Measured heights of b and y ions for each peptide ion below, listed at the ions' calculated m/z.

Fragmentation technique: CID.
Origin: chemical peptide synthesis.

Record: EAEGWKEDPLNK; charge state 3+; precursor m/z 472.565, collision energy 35
147.113	1	y1
201.087	1	b2
236.150	9	y4(2+)
261.156	2	y2
293.663	3	y5(2+)
330.130	1	b3
351.166	1	b6(2+)
358.185	1	y6(2+)
374.240	3	y3
415.688	1	b7(2+)
422.232	100	y7(2+)
471.293	1	y4
473.201	1	b8(2+)
515.272	6	y8(2+)
521.727	1	b9(2+)
543.783	23	y9(2+)
573.230	1	b5
578.269	1	b10(2+)
586.320	8	y5
608.304	5	y10(2+)
635.291	1	b11(2+)
643.822	1	y11(2+)
701.325	1	b6
715.362	2	y6
830.368	1	b7
843.457	1	y7

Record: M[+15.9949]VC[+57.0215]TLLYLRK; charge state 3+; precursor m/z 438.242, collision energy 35
147.113	2	y1
208.653	1	y3(2+)
247.111	8	b2
290.184	11	y4(2+)
303.214	3	y2
346.726	8	y5(2+)
403.268	4	y6(2+)
407.142	4	b3
416.298	9	y3
453.792	9	y7(2+)
508.189	4	b4
533.807	100	y8(2+)
579.361	20	y4
583.342	30	y9(2+)
583.807	30	b9(2+)
621.273	6	b5
692.445	6	y5
734.358	4	b6
805.529	1	y6
897.421	1	b7
1010.505	1	b8

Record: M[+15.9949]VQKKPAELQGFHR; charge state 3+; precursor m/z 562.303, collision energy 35
175.119	26	y1
230.127	2	y3(2+)
247.111	13	b2
252.136	4	b4(2+)
258.638	9	y4(2+)
312.178	6	y2
316.183	6	b5(2+)
322.667	7	y5(2+)
364.710	4	b6(2+)
375.170	70	b3
379.209	14	y6(2+)
400.228	6	b7(2+)
443.730	98	y7(2+)
459.246	18	y3
464.750	15	b8(2+)
479.249	8	y8(2+)
503.265	23	b4
516.268	100	y4
521.292	30	b9(2+)
527.775	57	y9(2+)
585.321	26	b10(2+)
591.823	26	y10(2+)
613.832	25	b11(2+)
631.360	9	b5
644.326	65	y5
655.870	39	y11(2+)
687.366	15	b12(2+)
719.899	48	y12(2+)
728.412	13	b6
755.895	32	b13(2+)
757.410	42	y6
769.434	23	y13(2+)
799.449	11	b7
886.453	17	y7
928.492	3	b8
957.490	4	y8
1041.576	3	b9
1054.543	9	y9
1182.638	1	y10

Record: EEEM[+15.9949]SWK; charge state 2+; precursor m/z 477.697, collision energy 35
147.113	26	y1
259.092	11	b2
284.133	2	y4(2+)
333.192	26	y2
348.655	33	y5(2+)
388.135	5	b3
413.176	5	y6(2+)
420.224	100	y3
567.260	69	y4
696.302	41	y5
808.282	5	b6
825.345	3	y6

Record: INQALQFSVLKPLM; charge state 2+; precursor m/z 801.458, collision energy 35
228.134	1	b2
263.142	3	y2
356.193	3	b3
360.195	82	y3
394.241	1	y7(2+)
427.230	7	b4
488.290	63	y4
540.314	8	b5
588.346	1	y10(2+)
601.374	26	y5
623.865	1	y11(2+)
668.373	16	b6
670.390	10	b12(2+)
687.894	8	y12(2+)
700.443	19	y6
744.916	12	y13(2+)
787.475	30	y7
815.441	9	b7
902.473	7	b8
934.543	24	y8
1001.541	32	b9
1062.602	21	y9
1114.625	73	b10
1175.686	11	y10
1242.720	100	b11
1246.723	9	y11
1339.773	1	b12
1374.781	3	y12
1488.824	1	y13